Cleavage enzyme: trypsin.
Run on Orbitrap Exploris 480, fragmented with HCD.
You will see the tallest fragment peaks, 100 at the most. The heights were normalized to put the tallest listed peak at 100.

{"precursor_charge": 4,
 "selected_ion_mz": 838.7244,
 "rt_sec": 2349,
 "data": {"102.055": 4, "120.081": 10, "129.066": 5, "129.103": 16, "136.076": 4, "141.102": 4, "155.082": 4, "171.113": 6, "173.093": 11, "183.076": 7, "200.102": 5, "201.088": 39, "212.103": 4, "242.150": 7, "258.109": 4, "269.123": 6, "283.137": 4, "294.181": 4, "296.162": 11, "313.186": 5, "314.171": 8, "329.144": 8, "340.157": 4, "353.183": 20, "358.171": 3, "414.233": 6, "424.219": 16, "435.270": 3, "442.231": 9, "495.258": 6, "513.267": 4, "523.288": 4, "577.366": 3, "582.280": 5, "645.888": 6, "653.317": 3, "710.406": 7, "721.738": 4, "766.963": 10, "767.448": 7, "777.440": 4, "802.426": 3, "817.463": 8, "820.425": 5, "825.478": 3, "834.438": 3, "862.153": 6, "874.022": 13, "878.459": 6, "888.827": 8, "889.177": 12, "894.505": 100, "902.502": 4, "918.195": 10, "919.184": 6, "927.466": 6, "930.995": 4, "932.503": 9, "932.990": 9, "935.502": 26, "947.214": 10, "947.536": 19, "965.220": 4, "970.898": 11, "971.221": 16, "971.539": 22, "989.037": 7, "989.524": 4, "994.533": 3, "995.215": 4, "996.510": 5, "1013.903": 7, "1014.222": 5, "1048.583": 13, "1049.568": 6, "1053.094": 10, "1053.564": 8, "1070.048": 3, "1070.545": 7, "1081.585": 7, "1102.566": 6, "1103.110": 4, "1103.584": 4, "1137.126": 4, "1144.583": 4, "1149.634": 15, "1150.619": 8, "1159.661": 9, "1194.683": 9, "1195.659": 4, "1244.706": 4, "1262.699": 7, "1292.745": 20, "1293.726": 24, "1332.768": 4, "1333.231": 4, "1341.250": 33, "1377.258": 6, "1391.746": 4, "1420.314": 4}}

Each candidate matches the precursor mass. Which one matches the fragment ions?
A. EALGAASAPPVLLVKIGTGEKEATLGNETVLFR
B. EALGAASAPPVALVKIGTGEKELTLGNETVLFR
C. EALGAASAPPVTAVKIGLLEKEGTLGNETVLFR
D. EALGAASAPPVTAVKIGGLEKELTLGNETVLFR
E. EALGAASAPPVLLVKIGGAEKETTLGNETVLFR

B fits best.

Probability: 99%
Peak annotations: [(894.505, "y25+++"), (201.088, "b2"), (1341.250, "y25++"), (935.502, "y8"), (1292.745, "y24++"), (353.183, "b4-H2O"), (424.219, "b5-H2O"), (1149.634, "y10"), (1048.583, "y9"), (970.898, "y28+++"), (296.162, "b3-H2O"), (173.093, "a2"), (1053.094, "y19++"), (947.214, "y27+++"), (120.081, "imm. F"), (918.195, "y26+++"), (442.231, "b5"), (1194.683, "y22++"), (932.503, "y17++"), (314.171, "b3"), (242.150, "int(ALG)"), (183.076, "b2-H2O"), (989.037, "y18++"), (1262.699, "y11"), (878.459, "y7"), (414.233, "a5"), (495.258, "b6-H2O"), (171.113, "int(LG)"), (862.153, "y24+++"), (582.280, "b7-H2O"), (313.186, "int(ALGA)"), (200.102, "int(GAA)"), (129.066, "int(GA)"), (513.267, "b6"), (1420.314, "y27++"), (1332.768, "y25-NH3++"), (294.181, "int(PPV)"), (1244.706, "y11-H2O"), (1391.746, "y12"), (102.055, "a1"), (435.270, "y3"), (825.478, "b26+++"), (653.317, "b8-H2O")]